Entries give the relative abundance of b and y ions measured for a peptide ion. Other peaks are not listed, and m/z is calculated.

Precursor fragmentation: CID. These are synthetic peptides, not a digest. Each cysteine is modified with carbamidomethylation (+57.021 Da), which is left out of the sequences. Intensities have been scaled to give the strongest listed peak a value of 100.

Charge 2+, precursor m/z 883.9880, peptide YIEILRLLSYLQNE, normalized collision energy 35
peak_mz = 262.103; y = 4; ion = y2
peak_mz = 390.162; y = 9; ion = y3
peak_mz = 406.197; y = 1; ion = b3
peak_mz = 503.246; y = 29; ion = y4
peak_mz = 519.281; y = 2; ion = b4
peak_mz = 632.365; y = 3; ion = b5
peak_mz = 666.309; y = 15; ion = y5
peak_mz = 689.411; y = 2; ion = b11^2+
peak_mz = 745.914; y = 2; ion = y12^2+
peak_mz = 753.341; y = 63; ion = y6
peak_mz = 788.466; y = 7; ion = b6
peak_mz = 802.456; y = 1; ion = y13^2+
peak_mz = 810.461; y = 18; ion = b13^2+
peak_mz = 866.425; y = 11; ion = y7
peak_mz = 901.551; y = 7; ion = b7
peak_mz = 979.509; y = 4; ion = y8
peak_mz = 1014.635; y = 100; ion = b8
peak_mz = 1101.667; y = 30; ion = b9
peak_mz = 1135.611; y = 4; ion = y9
peak_mz = 1248.695; y = 2; ion = y10
peak_mz = 1264.730; y = 68; ion = b10
peak_mz = 1377.814; y = 29; ion = b11
peak_mz = 1490.821; y = 1; ion = y12
peak_mz = 1505.873; y = 15; ion = b12

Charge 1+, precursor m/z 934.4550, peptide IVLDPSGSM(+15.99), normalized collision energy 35
peak_mz = 397.139; y = 4; ion = y4
peak_mz = 441.271; y = 2; ion = b4
peak_mz = 494.192; y = 100; ion = y5
peak_mz = 609.218; y = 43; ion = y6
peak_mz = 625.356; y = 6; ion = b6
peak_mz = 682.377; y = 10; ion = b7
peak_mz = 722.303; y = 33; ion = y7
peak_mz = 769.409; y = 45; ion = b8
peak_mz = 821.371; y = 6; ion = y8

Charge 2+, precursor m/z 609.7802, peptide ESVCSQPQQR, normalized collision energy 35
peak_mz = 175.119; y = 4; ion = y1
peak_mz = 303.178; y = 7; ion = y2
peak_mz = 328.677; y = 2; ion = y5^2+
peak_mz = 431.236; y = 4; ion = y3
peak_mz = 452.209; y = 15; ion = y7^2+
peak_mz = 476.181; y = 2; ion = b4
peak_mz = 501.743; y = 9; ion = y8^2+
peak_mz = 528.289; y = 100; ion = y4
peak_mz = 545.259; y = 22; ion = y9^2+
peak_mz = 563.213; y = 9; ion = b5
peak_mz = 656.347; y = 13; ion = y5
peak_mz = 691.272; y = 12; ion = b6
peak_mz = 743.379; y = 11; ion = y6
peak_mz = 903.410; y = 10; ion = y7
peak_mz = 1044.442; y = 6; ion = b9
peak_mz = 1089.511; y = 4; ion = y9

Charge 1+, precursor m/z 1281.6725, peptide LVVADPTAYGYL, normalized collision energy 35
peak_mz = 498.292; y = 2; ion = b5
peak_mz = 515.250; y = 1; ion = y4
peak_mz = 696.393; y = 7; ion = b7
peak_mz = 767.430; y = 22; ion = b8
peak_mz = 784.388; y = 42; ion = y7
peak_mz = 899.415; y = 13; ion = y8
peak_mz = 930.493; y = 68; ion = b9
peak_mz = 970.452; y = 9; ion = y9
peak_mz = 987.515; y = 25; ion = b10
peak_mz = 1069.520; y = 12; ion = y10
peak_mz = 1150.578; y = 100; ion = b11
peak_mz = 1168.589; y = 2; ion = y11

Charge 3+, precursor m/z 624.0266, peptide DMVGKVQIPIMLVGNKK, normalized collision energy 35
peak_mz = 195.129; y = 2; ion = y3^2+
peak_mz = 247.075; y = 11; ion = b2
peak_mz = 275.208; y = 4; ion = y2
peak_mz = 315.668; y = 2; ion = b6^2+
peak_mz = 329.716; y = 6; ion = y6^2+
peak_mz = 346.143; y = 8; ion = b3
peak_mz = 379.697; y = 4; ion = b7^2+
peak_mz = 389.251; y = 8; ion = y3
peak_mz = 395.236; y = 9; ion = y7^2+
peak_mz = 403.165; y = 8; ion = b4
peak_mz = 436.239; y = 4; ion = b8^2+
peak_mz = 446.272; y = 21; ion = y4
peak_mz = 484.765; y = 15; ion = b9^2+
peak_mz = 500.305; y = 57; ion = y9^2+
peak_mz = 531.260; y = 21; ion = b5
peak_mz = 541.307; y = 15; ion = b10^2+
peak_mz = 545.341; y = 30; ion = y5
peak_mz = 556.847; y = 36; ion = y10^2+
peak_mz = 606.828; y = 100; ion = b11^2+
peak_mz = 630.328; y = 6; ion = b6
peak_mz = 658.425; y = 28; ion = y6
peak_mz = 663.370; y = 15; ion = b12^2+
peak_mz = 670.410; y = 25; ion = y12^2+
peak_mz = 712.904; y = 13; ion = b13^2+
peak_mz = 734.458; y = 26; ion = y13^2+
peak_mz = 741.415; y = 19; ion = b14^2+
peak_mz = 758.387; y = 34; ion = b7
peak_mz = 762.968; y = 55; ion = y14^2+
peak_mz = 789.465; y = 62; ion = y7
peak_mz = 798.436; y = 30; ion = b15^2+
peak_mz = 812.503; y = 89; ion = y15^2+
peak_mz = 862.484; y = 34; ion = b16^2+
peak_mz = 871.471; y = 64; ion = b8
peak_mz = 878.023; y = 11; ion = y16^2+
peak_mz = 902.549; y = 11; ion = y8
peak_mz = 968.523; y = 6; ion = b9
peak_mz = 999.602; y = 34; ion = y9
peak_mz = 1081.607; y = 8; ion = b10
peak_mz = 1112.686; y = 4; ion = y10
peak_mz = 1212.648; y = 4; ion = b11

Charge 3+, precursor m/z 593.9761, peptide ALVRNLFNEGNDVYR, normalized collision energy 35
peak_mz = 175.119; y = 2; ion = y1
peak_mz = 185.128; y = 3; ion = b2
peak_mz = 284.197; y = 1; ion = b3
peak_mz = 333.664; y = 8; ion = y5^2+
peak_mz = 338.182; y = 25; ion = y2
peak_mz = 362.175; y = 3; ion = y6^2+
peak_mz = 407.750; y = 27; ion = b7^2+
peak_mz = 426.696; y = 10; ion = y7^2+
peak_mz = 437.251; y = 18; ion = y3
peak_mz = 440.298; y = 3; ion = b4
peak_mz = 464.772; y = 25; ion = b8^2+
peak_mz = 483.717; y = 48; ion = y8^2+
peak_mz = 529.293; y = 100; ion = b9^2+
peak_mz = 552.278; y = 25; ion = y4
peak_mz = 554.341; y = 3; ion = b5
peak_mz = 557.252; y = 17; ion = y9^2+
peak_mz = 557.804; y = 37; ion = b10^2+
peak_mz = 613.794; y = 2; ion = y10^2+
peak_mz = 614.825; y = 12; ion = b11^2+
peak_mz = 666.321; y = 26; ion = y5
peak_mz = 667.425; y = 43; ion = b6
peak_mz = 670.815; y = 3; ion = y11^2+
peak_mz = 672.339; y = 22; ion = b12^2+
peak_mz = 721.873; y = 9; ion = b13^2+
peak_mz = 723.342; y = 83; ion = y6
peak_mz = 748.866; y = 11; ion = y12^2+
peak_mz = 798.400; y = 49; ion = y13^2+
peak_mz = 803.405; y = 11; ion = b14^2+
peak_mz = 814.493; y = 52; ion = b7
peak_mz = 852.385; y = 25; ion = y7
peak_mz = 928.536; y = 13; ion = b8
peak_mz = 966.428; y = 36; ion = y8
peak_mz = 1057.579; y = 2; ion = b9
peak_mz = 1113.496; y = 2; ion = y9
peak_mz = 1114.600; y = 2; ion = b10